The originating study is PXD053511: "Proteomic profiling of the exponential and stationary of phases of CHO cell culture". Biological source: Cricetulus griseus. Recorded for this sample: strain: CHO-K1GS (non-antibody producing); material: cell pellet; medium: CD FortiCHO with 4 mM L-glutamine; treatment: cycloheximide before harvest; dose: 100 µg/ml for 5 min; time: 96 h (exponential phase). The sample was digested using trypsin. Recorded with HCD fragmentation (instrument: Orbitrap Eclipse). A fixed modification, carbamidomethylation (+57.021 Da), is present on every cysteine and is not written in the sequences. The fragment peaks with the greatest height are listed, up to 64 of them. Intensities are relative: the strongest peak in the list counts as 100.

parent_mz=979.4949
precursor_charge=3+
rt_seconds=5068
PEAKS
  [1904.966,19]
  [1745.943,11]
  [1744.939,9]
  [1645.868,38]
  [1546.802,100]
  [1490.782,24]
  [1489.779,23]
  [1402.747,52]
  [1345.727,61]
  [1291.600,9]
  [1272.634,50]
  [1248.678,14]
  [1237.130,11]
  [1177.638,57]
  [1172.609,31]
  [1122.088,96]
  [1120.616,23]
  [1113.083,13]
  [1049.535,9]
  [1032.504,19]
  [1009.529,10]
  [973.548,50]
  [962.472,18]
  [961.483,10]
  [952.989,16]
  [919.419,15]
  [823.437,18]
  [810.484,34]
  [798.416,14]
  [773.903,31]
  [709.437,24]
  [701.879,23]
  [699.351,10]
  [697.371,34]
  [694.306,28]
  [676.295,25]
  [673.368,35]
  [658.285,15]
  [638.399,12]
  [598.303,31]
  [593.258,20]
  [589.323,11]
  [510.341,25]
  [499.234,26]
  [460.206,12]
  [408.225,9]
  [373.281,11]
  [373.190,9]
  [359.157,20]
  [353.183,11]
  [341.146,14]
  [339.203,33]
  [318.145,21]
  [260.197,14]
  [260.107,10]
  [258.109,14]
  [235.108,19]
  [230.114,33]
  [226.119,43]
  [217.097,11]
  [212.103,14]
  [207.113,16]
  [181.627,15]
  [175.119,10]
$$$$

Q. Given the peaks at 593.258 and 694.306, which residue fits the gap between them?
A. The observed gap, 101.048, agrees with the residue mass of threonine (T), 101.048.

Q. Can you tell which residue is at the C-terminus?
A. Residue: lysine (K).

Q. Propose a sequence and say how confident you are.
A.
1. FSTQETPQICVVGSGPAGFYTAQHLLK | 99%

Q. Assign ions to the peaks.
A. a2 = 207.113; int TQ-H2O = 212.103; b2-H2O = 217.097; int PQ = 226.119; int TQ = 230.114; b2 = 235.108; int QE = 258.109; int CV = 260.107; y2 = 260.197; b3-H2O = 318.145; int PQI = 339.203; int TQE-H2O = 341.146; int TQE = 359.157; int ICV = 373.190; y3 = 373.281; int TQET = 460.206; int PQIC = 499.234; y4 = 510.341; y10++ = 589.323; b5 = 593.258; int PQICV = 598.303; y5 = 638.399; y12++ = 673.368; b6-H2O = 676.295; b6 = 694.306; int PQICVV = 697.371; y13++ = 701.879; y6 = 709.437; y15++ = 773.903; y7 = 810.484; y16++ = 823.437; b8 = 919.419; y18++ = 952.989; y8 = 973.548; y19++ = 1009.529; b9 = 1032.504; y21-H2O++ = 1113.083; y9 = 1120.616; y21++ = 1122.088; y22++ = 1172.609; y10 = 1177.638; y23++ = 1237.130; y11 = 1248.678; b11 = 1291.600; y12 = 1345.727; y13 = 1402.747; y14 = 1489.779; y14 isotope = 1490.782; y15 = 1546.802; y16 = 1645.868; y17 = 1744.939; y17 isotope = 1745.943; y18 = 1904.966

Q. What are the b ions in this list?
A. b2, b5, b6, b8, b9 and b11.

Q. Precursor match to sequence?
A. Theory gives m/z 979.4919; the error is then +3.1 ppm.